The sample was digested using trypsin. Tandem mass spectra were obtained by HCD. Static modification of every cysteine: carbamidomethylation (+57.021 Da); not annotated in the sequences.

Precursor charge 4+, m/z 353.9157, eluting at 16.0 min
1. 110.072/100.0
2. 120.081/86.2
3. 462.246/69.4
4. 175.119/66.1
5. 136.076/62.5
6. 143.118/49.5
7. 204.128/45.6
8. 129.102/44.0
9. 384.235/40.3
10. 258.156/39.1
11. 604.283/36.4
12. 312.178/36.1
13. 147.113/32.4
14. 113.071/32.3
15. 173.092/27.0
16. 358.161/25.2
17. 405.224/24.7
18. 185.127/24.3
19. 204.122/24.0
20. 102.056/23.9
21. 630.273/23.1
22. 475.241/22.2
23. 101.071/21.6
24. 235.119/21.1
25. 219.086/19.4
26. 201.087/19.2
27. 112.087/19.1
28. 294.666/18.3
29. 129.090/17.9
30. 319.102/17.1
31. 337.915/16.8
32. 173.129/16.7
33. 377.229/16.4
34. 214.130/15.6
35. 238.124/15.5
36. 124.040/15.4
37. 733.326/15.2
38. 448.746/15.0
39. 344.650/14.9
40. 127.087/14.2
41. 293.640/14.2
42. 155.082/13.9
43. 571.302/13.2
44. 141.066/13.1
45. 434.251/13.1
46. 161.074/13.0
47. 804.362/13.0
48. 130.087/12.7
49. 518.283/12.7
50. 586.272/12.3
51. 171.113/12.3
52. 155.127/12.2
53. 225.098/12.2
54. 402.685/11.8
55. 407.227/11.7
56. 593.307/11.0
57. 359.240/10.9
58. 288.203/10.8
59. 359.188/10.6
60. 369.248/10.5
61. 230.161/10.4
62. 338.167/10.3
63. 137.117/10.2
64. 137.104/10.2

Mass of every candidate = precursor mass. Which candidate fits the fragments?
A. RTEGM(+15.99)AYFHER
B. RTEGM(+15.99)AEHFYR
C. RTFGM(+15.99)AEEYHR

C: RTFGM(+15.99)AEEYHR.

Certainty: 99%
Matched peaks: 175.119 -> y(1)+ | 312.178 -> y(2)+ | 475.241 -> y(3)+ | 238.124 -> y(3)++ | 604.283 -> y(4)+ | 733.326 -> y(5)+ | 804.362 -> y(6)+ | 402.685 -> y(6)++ | 258.156 -> b(2)+ | 405.224 -> b(3)+ | 462.246 -> b(4)+ | 586.272 -> y(4)-H2O+ | 293.640 -> y(4)-H2O++ | 358.161 -> y(5)-H2O++ | 230.161 -> a(2)+ | 377.229 -> a(3)+ | 434.251 -> a(4)+ | 337.915 -> p-CH4SO++++ | 173.092 -> internal AE-CO | 201.087 -> internal AE | 102.056 -> Imm-E | 110.072 -> Imm-H | 112.087 -> Imm-R-NH3 | 120.081 -> Imm-F | 136.076 -> Imm-Y | 338.167 -> p-CH4SO++++ isotope